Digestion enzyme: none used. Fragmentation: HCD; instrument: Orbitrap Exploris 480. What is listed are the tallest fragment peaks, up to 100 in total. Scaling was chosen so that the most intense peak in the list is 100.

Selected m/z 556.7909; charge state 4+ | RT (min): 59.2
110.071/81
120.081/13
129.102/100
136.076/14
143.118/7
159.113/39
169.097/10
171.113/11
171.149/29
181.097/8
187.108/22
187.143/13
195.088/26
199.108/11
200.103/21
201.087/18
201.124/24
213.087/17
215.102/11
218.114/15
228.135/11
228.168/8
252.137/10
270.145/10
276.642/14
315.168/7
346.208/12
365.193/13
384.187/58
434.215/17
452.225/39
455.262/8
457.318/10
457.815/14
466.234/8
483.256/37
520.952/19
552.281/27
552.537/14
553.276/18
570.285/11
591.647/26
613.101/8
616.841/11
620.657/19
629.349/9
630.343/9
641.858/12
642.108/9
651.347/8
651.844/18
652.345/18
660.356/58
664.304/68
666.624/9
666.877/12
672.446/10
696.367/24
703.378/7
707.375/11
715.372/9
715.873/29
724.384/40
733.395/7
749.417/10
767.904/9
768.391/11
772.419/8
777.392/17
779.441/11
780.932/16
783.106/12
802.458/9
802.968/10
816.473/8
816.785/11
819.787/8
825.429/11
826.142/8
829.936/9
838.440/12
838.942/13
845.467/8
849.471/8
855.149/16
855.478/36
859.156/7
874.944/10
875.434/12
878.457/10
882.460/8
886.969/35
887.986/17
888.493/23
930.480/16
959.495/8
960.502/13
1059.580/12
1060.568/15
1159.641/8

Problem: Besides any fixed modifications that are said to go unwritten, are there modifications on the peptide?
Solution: No modifications to list.

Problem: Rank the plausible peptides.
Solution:
1. HGGLSPDLQSMEQIRRIMR, probability 99%

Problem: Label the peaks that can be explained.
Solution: imm(H) 110.071; int GL-CO 143.118; int GL 171.113; b2 195.088; int LS 201.124; int PD 213.087; int GGL 228.135; int GGLS 315.168; b4 365.193; b5-H2O 434.215; b5 452.225; y11+++ 483.256; y12+++ 520.952; prec-NH3++++ 552.537; y14+++ 591.647; y9++ 616.841; y15+++ 620.657; y10-H2O++ 651.347; y10-NH3++ 651.844; y10-NH3++ iso1 652.345; y10++ 660.356; b7 664.304; y18+++ 696.367; y11-H2O++ 715.372; y11-NH3++ 715.873; y11++ 724.384; y12-NH3++ 772.419; b8 777.392; y12++ 780.932; y13-NH3++ 829.936; y13++ 838.440; y13++ iso1 838.942; y14-NH3++ 878.457; y14++ 886.969; y15++ 930.480

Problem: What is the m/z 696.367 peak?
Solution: m/z: 696.367 | Ion: y18+++ | Description: the last 18 residues (GGLSPDLQSMEQIRRIMR), charge 3+

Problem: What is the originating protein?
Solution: Serine/threonine-protein phosphatase PP1-alpha catalytic subunit (PPP1CA, P62136, Homo sapiens), residues 173 to 191; it is shared, with other genes numbering 2.

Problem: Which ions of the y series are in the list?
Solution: y9, y10, y11, y12, y13, y14, y15 and y18.

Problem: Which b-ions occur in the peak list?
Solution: b2, b4, b5, b7 and b8.